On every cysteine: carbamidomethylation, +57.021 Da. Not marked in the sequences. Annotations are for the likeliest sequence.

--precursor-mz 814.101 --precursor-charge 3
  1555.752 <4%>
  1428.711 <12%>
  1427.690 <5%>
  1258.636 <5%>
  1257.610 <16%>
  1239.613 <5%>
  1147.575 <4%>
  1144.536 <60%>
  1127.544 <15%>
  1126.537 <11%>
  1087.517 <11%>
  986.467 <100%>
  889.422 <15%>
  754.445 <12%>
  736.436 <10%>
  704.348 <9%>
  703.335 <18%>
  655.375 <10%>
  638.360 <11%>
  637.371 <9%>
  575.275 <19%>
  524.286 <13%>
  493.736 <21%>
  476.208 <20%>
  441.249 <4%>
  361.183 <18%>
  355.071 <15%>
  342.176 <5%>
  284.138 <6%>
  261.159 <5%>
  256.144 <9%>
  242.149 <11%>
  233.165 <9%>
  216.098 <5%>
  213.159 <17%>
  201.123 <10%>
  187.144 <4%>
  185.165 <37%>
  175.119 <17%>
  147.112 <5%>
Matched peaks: y1 +R (175.119), y3 +AD (361.183), y4 +D (476.208), y5 +V (575.275), y6 +Q (703.335), y7 +W (889.422), y8 +P (986.467), y8++ (493.736), y9 +T (1087.517), y10 +G (1144.536), y11 +L (1257.610), b2 +IV (213.159), b5 +GGN (441.249), b7 +LT (655.375), b8 +V (754.445), y10-H2O (1126.537), y11-H2O (1239.613), y13-H2O (1427.690), y14-H2O (1555.752), b7-H2O (637.371), b8-H2O (736.436), a2 (185.165), int(TV) (201.123), int(QS) (216.098), int(LQ) (242.149), int(PW-CO) (256.144), int(PW) (284.138), int(GGNL) (342.176), y10-H2O isotope (1127.544)
Interpretation: IVGGNLTVLQSTLGTPWQVDADR - very high, 99%
Molecular formula: C107H174N30O35; Bonds covered: 14 of 22; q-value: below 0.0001; Protein match: LD-carboxypeptidase (B9G79_09335, A0A1Z3N8F7); Position in protein: 180-202; Organism: Bdellovibrio bacteriovorus; Precursor neutral mass: 2439.281 Da; Residues the ladder does not order: I1-V2, G3-N5, L6-T7, L9-T12, A21-D22

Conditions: Sample conditions: organism: Bdellovibrio bacteriovorus; material: cells; extract: whole cell extract; method: Q Exactive, HCD, 120 min gradient. The digest was prepared with trypsin. Fragmentation was done with HCD.